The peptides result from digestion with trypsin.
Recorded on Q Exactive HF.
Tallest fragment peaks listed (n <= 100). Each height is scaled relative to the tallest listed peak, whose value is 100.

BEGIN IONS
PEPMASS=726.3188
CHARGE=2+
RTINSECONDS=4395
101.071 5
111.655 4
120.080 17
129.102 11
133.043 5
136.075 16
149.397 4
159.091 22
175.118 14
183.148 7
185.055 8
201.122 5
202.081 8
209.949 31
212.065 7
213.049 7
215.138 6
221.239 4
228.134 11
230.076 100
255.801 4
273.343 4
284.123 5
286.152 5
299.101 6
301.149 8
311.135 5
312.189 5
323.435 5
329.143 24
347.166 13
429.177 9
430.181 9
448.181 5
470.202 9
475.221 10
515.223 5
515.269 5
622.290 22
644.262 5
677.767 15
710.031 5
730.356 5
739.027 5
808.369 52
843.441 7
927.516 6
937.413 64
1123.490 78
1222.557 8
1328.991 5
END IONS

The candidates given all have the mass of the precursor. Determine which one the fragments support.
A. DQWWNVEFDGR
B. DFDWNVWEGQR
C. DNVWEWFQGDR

DNVWEWFQGDR, candidate C.

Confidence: 99%
Assigned peaks: 175.118 -> y1 | 347.166 -> y3 | 475.221 -> y4 | 622.290 -> y5 | 808.369 -> y6 | 937.413 -> y7 | 1123.490 -> y8 | 1222.557 -> y9 | 230.076 -> b2 | 329.143 -> b3 | 515.223 -> b4 | 644.262 -> b5 | 212.065 -> b2-H2O | 213.049 -> b2-NH3 | 311.135 -> b3-H2O | 202.081 -> a2 | 301.149 -> a3 | 286.152 -> int VW | 448.181 -> int FQGD | 101.071 -> Imm-Q | 120.080 -> Imm-F | 159.091 -> Imm-W